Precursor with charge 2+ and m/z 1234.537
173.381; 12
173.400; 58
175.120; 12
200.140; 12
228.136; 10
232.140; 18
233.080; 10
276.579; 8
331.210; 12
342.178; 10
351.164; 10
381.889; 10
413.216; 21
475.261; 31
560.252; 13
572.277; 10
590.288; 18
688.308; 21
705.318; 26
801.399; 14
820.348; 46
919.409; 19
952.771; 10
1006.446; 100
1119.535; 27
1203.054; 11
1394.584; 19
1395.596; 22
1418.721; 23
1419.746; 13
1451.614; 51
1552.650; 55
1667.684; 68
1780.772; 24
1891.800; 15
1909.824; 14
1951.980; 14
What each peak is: 1006.446 y10, 1667.684 y16, 1552.650 y15, 1451.614 y14, 820.348 y8, 475.261 y5, 1119.535 y11, 705.318 y7, 1780.772 y17, 1395.596 y13 isotope, 413.216 b4, 688.308 b6, 1394.584 y13, 919.409 y9, 232.140 y2, 590.288 y6, 1891.800 y18-NH3, 801.399 b7, 560.252 b5, 200.140 a2, 331.210 y3, 175.120 y1, 572.277 y6-H2O, 228.136 b2, 342.178 b3
Peptide: NINAM(ox)QLDTGC(cam)DISVDDDGSVGR
Chance of being right: 0.99
Other candidates: nothing close
PTMs: oxidation on M5 and carbamidomethylation on C11; Formula: C96H158N30O42S2; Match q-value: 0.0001; Taxon: Ferrimicrobium acidiphilum; Measured neutral mass: 2467.059 Da

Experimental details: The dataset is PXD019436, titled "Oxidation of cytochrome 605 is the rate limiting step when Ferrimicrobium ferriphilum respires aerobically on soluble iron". The biological material was derived from Ferrimicrobium acidiphilum DSM 19497. Sample details: run type: fraction series; strain: DSM 19497; material: cells; fraction: basic reverse phase fraction 06. Cleaved with trypsin. Fragmentation was carried out by HCD, with Orbitrap Fusion as the instrument.